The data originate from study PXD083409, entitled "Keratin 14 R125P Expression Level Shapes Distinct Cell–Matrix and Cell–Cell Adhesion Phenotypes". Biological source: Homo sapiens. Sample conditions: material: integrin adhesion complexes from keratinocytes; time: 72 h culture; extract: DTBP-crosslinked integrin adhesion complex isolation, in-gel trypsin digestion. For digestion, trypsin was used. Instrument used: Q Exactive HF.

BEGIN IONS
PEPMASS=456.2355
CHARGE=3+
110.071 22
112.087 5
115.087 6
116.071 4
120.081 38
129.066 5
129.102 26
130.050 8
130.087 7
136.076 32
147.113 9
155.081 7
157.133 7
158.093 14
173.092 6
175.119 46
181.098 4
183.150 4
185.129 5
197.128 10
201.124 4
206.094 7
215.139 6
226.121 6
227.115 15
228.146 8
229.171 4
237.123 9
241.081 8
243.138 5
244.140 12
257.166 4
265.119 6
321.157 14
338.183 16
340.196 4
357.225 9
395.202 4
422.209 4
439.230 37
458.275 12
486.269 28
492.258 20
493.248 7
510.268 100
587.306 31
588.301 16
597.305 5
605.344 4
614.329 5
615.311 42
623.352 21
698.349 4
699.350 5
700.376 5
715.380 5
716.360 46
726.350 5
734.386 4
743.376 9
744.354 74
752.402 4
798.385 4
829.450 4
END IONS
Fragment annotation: 175.119 y1 +R; 338.183 y2 +Y; 439.230 y3 +T; 510.268 y4 +A; 623.352 y5 +I; 752.402 y6 +E; 244.140 b2 +SR; 357.225 b3 +L; 486.269 b4 +E; 615.311 b5 +Q[Deamidated]; 744.354 b6 +E; 158.093 y1-NH3; 321.157 y2-NH3; 422.209 y3-NH3; 492.258 y4-H2O; 605.344 y5-H2O; 734.386 y6-H2O; 227.115 b2-NH3; 340.196 b3-NH3; 597.305 b5-H2O; 726.350 b6-H2O; 458.275 a4; 716.360 a6; 155.081 AT-H2O internal; 157.133 IA-CO internal; 173.092 AT internal; 185.129 IA internal; 237.123 TY-CO internal; 265.119 TY internal; 112.087 imm R-NH3; 136.076 imm Y
Potential peptides:
* SRLEQ[Deamidated]EIATYR | 99%
Mods: deamidation on Q5
Calculated monoisotopic mass: 1365.6888 Da
Mass error: -3.0 ppm
Matched intensity: 68%
Cleavages seen: 9 of 10
Protein: Keratin, type I cytoskeletal 19 (KRT19, P08727)
Residues: 371-381